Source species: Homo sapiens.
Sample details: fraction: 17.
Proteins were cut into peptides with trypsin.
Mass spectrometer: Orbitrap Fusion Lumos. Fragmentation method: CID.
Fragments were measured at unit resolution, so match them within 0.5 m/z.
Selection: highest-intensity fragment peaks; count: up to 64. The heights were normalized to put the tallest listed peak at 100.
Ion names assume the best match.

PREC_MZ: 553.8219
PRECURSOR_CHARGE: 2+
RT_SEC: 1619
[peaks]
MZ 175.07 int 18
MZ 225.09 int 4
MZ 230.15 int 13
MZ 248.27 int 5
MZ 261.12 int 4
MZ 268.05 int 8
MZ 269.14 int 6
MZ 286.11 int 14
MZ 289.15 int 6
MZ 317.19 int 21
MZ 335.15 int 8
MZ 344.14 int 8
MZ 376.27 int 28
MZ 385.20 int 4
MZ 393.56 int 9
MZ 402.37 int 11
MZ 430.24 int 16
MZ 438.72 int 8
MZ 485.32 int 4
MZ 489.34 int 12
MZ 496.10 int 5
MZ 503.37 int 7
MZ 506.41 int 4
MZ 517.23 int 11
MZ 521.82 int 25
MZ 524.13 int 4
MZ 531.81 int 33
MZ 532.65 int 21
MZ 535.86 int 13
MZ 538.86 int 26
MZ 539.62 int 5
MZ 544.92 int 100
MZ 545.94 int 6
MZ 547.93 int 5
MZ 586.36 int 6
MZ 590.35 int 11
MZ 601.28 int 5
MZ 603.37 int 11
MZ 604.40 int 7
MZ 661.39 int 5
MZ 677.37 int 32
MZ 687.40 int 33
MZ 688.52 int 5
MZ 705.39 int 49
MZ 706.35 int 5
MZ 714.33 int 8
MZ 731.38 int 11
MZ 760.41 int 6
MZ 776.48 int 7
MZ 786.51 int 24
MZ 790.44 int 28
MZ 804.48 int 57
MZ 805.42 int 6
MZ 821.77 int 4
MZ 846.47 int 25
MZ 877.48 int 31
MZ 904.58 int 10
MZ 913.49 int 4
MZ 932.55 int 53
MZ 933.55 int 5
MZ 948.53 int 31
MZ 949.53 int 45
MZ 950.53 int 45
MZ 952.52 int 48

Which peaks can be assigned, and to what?
175.07 y1; 503.37 y4; 590.35 y5; 677.37 y6; 790.44 y7; 317.19 b1; 430.24 b2; 517.23 b3; 604.40 b4; 705.39 b5; 804.48 b6; 932.55 b7; 286.11 y2-NH3; 385.20 y3-NH3; 485.32 y4-H2O; 586.36 b4-H2O; 687.40 b5-H2O; 786.51 b6-H2O; 289.15 a1; 489.34 a3; 776.48 a6; 402.37 a2 or y3; 544.92 precursor-H2O^2+; 688.52 b5-H2O 13C; 706.35 b5 13C; 805.42 b6 13C; 933.55 b7 13C

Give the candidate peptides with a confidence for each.
[+229.1629]-SISSTVQR, 99%

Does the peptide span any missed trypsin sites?
The peptide contains none.

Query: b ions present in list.
b1, b2, b3, b4, b5, b6 and b7.

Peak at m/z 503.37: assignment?
At m/z 503.37 the ion is y4, which denotes the last 4 residues (TVQR), charge 1+.